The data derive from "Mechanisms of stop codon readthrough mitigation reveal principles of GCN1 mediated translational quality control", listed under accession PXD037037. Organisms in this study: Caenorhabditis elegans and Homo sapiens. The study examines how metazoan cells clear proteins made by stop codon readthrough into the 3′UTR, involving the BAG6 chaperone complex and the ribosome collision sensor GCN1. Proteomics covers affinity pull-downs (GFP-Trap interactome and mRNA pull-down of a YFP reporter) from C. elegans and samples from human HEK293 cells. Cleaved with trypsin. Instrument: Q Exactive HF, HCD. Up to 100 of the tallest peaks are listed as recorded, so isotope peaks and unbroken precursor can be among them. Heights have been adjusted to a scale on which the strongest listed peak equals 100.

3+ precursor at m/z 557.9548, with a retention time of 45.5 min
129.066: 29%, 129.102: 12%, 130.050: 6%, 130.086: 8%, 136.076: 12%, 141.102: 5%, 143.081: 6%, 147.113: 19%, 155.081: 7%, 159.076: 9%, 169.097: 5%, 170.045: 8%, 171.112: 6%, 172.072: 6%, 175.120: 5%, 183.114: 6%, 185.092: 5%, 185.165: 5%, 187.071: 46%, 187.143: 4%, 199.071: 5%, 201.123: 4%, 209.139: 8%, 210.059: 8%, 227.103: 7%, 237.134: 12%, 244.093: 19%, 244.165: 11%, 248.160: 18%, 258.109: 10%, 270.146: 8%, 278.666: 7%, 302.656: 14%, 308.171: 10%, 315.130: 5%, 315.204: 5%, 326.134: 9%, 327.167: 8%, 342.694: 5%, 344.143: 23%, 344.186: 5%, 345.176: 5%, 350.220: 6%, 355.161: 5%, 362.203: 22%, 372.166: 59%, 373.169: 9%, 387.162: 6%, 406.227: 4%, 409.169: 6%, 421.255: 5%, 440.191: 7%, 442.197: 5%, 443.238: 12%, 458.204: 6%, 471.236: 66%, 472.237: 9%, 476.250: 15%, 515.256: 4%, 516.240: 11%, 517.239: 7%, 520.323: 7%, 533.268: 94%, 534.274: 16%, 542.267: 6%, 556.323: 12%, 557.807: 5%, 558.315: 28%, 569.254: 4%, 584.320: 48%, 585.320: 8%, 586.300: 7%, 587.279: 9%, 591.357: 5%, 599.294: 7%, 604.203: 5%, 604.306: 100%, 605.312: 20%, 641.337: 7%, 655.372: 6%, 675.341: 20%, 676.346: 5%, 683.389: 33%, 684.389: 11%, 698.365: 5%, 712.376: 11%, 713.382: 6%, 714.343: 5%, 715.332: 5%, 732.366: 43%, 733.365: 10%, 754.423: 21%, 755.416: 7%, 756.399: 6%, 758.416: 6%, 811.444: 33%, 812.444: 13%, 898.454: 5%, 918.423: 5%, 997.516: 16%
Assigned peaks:
m/z 147.113: y_1
m/z 248.160: y_2
m/z 362.203: y_3
m/z 476.250: y_4
m/z 533.268: y_5
m/z 604.306: y_6
m/z 302.656: y_6++
m/z 675.341: y_7
m/z 732.366: y_8
m/z 918.423: y_10
m/z 372.166: b_3
m/z 471.236: b_4
m/z 584.320: b_5
m/z 683.389: b_6
m/z 754.423: b_7
m/z 811.444: b_8
m/z 406.227: b_8++
m/z 997.516: b_10
m/z 129.102: y_1-H2O
m/z 130.086: y_1-NH3
m/z 345.176: y_3-NH3
m/z 515.256: y_5-H2O
m/z 516.240: y_5-NH3
m/z 586.300: y_6-H2O
m/z 587.279: y_6-NH3
m/z 714.343: y_8-H2O
m/z 715.332: y_8-NH3
m/z 443.238: a_4
m/z 556.323: a_5
m/z 129.066: int AG
m/z 143.081: int AA
m/z 159.076: int GE-CO
m/z 171.112: int VA
m/z 172.072: int GN
m/z 187.071: int GE
m/z 209.139: int HV-CO
m/z 237.134: int HV
m/z 244.093: int GEG
m/z 258.109: int AGE
m/z 308.171: int AHV
m/z 315.130: int AGEG
m/z 350.220: int HVI
m/z 387.162: int GNNT
m/z 421.255: int AHVI
m/z 136.076: imm. Y
m/z 373.169: b_3 isotope
m/z 472.237: b_4 isotope
m/z 517.239: y_5-NH3 isotope
m/z 534.274: y_5 isotope
m/z 585.320: b_5 isotope
m/z 605.312: y_6 isotope
m/z 676.346: y_7 isotope
m/z 684.389: b_6 isotope
m/z 733.365: y_8 isotope
m/z 812.444: b_8 isotope
Possible sequences: {"YAHVIVAGEGAAGNNTK": "confident"}
PTMs: none | Calculated mass: 1670.8376 Da | Bonds covered: 14 of 16 | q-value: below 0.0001 | Protein: Peptidase M16 N-terminal domain-containing protein (ucr-2.2, Q22370) | Location: 249-265